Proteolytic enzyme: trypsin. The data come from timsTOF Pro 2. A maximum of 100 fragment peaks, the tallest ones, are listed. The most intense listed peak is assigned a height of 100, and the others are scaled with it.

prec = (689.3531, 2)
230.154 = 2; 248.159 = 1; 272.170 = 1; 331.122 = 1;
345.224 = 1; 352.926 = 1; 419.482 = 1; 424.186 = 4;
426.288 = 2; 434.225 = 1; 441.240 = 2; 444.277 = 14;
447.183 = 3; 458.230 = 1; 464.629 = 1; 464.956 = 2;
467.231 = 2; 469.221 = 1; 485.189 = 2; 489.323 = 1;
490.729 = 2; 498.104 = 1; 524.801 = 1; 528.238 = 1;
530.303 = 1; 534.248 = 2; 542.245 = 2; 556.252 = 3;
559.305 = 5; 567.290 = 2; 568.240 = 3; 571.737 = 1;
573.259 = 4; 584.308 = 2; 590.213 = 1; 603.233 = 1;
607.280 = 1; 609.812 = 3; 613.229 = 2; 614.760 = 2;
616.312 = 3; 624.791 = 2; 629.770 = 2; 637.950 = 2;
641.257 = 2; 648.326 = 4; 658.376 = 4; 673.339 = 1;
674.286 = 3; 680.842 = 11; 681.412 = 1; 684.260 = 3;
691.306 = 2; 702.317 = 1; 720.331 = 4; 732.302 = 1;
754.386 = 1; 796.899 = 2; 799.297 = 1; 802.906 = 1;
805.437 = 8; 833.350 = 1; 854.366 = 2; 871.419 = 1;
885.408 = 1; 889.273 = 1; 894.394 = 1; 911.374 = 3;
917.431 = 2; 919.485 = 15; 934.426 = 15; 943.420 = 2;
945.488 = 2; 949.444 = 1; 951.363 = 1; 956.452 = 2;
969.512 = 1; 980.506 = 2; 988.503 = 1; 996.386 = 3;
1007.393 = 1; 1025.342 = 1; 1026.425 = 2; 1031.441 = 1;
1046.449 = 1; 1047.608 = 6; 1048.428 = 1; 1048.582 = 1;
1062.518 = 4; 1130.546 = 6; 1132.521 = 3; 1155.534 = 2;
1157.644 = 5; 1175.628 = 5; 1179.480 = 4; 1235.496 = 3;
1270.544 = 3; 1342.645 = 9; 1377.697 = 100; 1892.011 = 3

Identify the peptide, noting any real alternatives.
DSQKNFVDPVTK, probability 99%

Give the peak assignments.
230.154 = y2-H2O+, 248.159 = y2+, 331.122 = b3+, 444.277 = y4+, 458.230 = internal SQKN, 559.305 = y5+, 573.259 = b5+, 616.312 = b11++, 658.376 = y6+, 680.842 = parent-NH3++, 702.317 = b6-H2O+, 720.331 = b6+, 805.437 = y7+, 919.485 = y8+, 934.426 = b8+, 1130.546 = b10+, 1157.644 = y10-H2O+, 1175.628 = y10+, 1377.697 = parent+

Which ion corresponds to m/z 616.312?
Ion: b11++. m/z: 616.312. Corresponds to the first 11 residues (DSQKNFVDPVT), charge 2+.